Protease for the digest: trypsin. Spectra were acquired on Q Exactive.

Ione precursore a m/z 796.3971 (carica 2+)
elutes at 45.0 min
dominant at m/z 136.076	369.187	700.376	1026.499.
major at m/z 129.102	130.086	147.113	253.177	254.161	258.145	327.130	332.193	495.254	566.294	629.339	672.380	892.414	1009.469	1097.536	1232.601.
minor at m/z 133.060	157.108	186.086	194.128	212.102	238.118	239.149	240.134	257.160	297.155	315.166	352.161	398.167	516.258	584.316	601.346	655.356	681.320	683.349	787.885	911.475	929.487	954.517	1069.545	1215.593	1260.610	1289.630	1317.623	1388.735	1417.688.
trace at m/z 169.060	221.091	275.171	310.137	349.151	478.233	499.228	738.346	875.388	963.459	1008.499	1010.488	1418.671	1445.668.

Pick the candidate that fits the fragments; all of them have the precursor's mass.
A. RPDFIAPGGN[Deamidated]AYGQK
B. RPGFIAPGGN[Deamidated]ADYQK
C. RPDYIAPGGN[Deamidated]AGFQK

A, i.e. RPDFIAPGGN[Deamidated]AYGQK. Matched ions (b and y): 20 for A, 5 for B and 6 for C.

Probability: 99%
Identified fragments:
m/z 147.113: y1
m/z 275.171: y2
m/z 332.193: y3
m/z 495.254: y4
m/z 566.294: y5
m/z 681.320: y6
m/z 738.346: y7
m/z 892.414: y9
m/z 963.459: y10
m/z 254.161: b2
m/z 369.187: b3
m/z 516.258: b4
m/z 629.339: b5
m/z 700.376: b6
m/z 911.475: b9
m/z 1026.499: b10
m/z 1097.536: b11
m/z 1260.610: b12
m/z 1317.623: b13
m/z 1445.668: b14
m/z 129.102: y1-H2O
m/z 130.086: y1-NH3
m/z 257.160: y2-H2O
m/z 258.145: y2-NH3
m/z 315.166: y3-NH3
m/z 478.233: y4-NH3
m/z 875.388: y9-NH3
m/z 1418.671: y14-NH3
m/z 352.161: b3-NH3
m/z 499.228: b4-NH3
m/z 683.349: b6-NH3
m/z 1008.499: b10-H2O
m/z 1009.469: b10-NH3
m/z 601.346: a5
m/z 672.380: a6
m/z 1069.545: a11
m/z 1232.601: a12
m/z 1289.630: a13
m/z 1417.688: a14
m/z 787.885: p-NH3^2
m/z 186.086: internal-GQ
m/z 212.102: internal-PGG
m/z 221.091: internal-YG
m/z 327.130: internal-PGGN[Deamidated]
m/z 349.151: internal-YGQ
m/z 398.167: internal-PGGN[Deamidated]A
m/z 136.076: imm. Y